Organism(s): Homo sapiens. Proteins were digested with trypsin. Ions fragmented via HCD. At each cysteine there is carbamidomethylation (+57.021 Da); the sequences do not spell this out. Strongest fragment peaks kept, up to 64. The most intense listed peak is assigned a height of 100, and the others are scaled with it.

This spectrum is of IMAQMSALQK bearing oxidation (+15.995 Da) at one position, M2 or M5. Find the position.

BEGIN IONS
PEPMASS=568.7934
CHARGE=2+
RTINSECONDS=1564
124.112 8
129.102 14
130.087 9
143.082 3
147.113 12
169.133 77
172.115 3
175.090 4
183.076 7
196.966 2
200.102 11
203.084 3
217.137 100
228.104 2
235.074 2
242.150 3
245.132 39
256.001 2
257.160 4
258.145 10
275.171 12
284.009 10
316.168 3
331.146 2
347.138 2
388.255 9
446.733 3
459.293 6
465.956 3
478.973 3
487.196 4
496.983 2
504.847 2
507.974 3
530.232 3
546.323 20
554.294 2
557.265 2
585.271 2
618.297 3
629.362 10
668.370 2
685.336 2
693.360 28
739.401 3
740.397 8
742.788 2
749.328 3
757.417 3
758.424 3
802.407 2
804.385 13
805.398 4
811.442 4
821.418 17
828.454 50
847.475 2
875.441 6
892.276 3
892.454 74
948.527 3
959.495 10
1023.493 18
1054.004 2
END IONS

When tested against b_2 at 245.132, y_6 at 693.360 and y_8 at 892.454, the placement at M5 holds and the placement at M2 does not. Modification site M5, peptide IMAQM[+15.9949]SALQK.

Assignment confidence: 99%
Labelled peaks:
129.102: y_1-18
130.087: y_1-17
147.113: y_1
175.090: internal MA-28
200.102: internal AQ
203.084: internal MA
217.137: a_2
235.074: internal M[+15.9949]S
242.150: internal LQ
245.132: b_2
257.160: y_2-18
258.145: y_2-17
275.171: y_2
316.168: b_3
347.138: internal AQM[+15.9949]
388.255: y_3
446.733: y_8^2+
459.293: y_4
546.323: y_5
629.362: y_6-64
685.336: b_7-64
693.360: y_6
749.328: b_7
757.417: y_7-64
804.385: y_7-17
821.418: y_7
828.454: y_8-64
892.454: y_8
959.495: y_9-64
1023.493: y_9